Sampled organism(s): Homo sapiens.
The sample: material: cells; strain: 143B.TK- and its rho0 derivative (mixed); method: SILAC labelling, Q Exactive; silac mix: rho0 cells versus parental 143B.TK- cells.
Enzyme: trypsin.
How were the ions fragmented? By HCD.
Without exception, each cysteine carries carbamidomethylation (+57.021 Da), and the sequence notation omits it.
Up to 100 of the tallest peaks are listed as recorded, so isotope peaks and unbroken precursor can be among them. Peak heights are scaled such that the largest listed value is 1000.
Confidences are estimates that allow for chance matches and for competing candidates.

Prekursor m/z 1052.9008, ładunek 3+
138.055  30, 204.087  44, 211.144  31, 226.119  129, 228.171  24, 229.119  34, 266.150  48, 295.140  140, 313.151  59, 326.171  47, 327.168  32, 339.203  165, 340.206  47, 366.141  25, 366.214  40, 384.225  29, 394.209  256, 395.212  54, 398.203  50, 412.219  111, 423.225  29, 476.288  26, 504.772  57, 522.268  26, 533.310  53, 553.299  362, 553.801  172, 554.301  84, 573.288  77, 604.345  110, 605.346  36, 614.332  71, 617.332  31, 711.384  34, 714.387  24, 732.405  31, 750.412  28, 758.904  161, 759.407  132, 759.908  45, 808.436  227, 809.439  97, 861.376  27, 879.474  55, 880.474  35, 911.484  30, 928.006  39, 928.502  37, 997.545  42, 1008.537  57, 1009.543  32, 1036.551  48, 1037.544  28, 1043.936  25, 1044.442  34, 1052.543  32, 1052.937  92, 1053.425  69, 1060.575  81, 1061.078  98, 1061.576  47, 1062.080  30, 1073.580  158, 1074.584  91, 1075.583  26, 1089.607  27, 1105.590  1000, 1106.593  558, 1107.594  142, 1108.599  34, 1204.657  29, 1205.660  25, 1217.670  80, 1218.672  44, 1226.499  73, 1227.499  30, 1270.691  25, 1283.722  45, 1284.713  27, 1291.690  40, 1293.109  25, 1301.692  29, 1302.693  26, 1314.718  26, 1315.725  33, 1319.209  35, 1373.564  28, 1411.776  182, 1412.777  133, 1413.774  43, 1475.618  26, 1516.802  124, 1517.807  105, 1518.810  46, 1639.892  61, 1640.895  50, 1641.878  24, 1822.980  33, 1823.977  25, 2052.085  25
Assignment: DLPPPPPPPQPPAPIQPQSVPPPIQPEAEK picked at isotope +1 [90%]
Modified residues: none
Monoisotopic mass: 3154.6703 Da
Matched intensity: 70%
Protein's organism: Homo sapiens
Neutral mass: 3155.681 Da (M+1 peak)
Residues whose order the peaks leave open: D1-L2, P8-Q10, P11-A13, I15-Q16, P17-Q18, P23-Q25, P26-K30
Ions assigned: y5 (573.288) | y8 (911.484) | y9 (1008.537) | y9++ (504.772) | y10 (1105.590) | y10++ (553.299) | y11 (1204.657) | y12 (1291.690) | y14 (1516.802) | y14++ (758.904) | y16++ (879.474) | y17++ (928.006) | y20++ (1060.575) | b2 (229.119) | b3 (326.171) | b4 (423.225) | b6 (617.332) | b7 (714.387) | b10 (1036.551) | b13 (1301.692) | b16 (1639.892) | int(LP) (211.144) | int(PQ) (226.119) | int(PPA) (266.150) | int(PQS-H2O) (295.140) | int(PQS) (313.151) | int(PIQ) (339.203) | int(QPPA) (394.209) | int(PQSV) (412.219) | int(PPAPI) (476.288) | int(PPPIQ) (533.310) | int(PPAPIQ) (604.345) | int(PPPPPQ) (614.332) | int(PIQ) M+1 (340.206) | int(QPPA) M+1 (395.212) | y10++ M+1 (553.801) | y10++ M+2 (554.301) | int(PPAPIQ) M+1 (605.346) | y14++ M+1 (759.407) | y14++ M+2 (759.908) | y17++ M+1 (928.502) | y9 M+1 (1009.543) | y20++ M+1 (1061.078) | y20++ M+2 (1061.576) | y20++ M+3 (1062.080) | y10 M+1 (1106.593) | y10 M+2 (1107.594) | y10 M+3 (1108.599) | y11 M+1 (1205.660) | b13 M+1 (1302.693) | y14 M+1 (1517.807) | y14 M+2 (1518.810) | b16 M+1 (1640.895)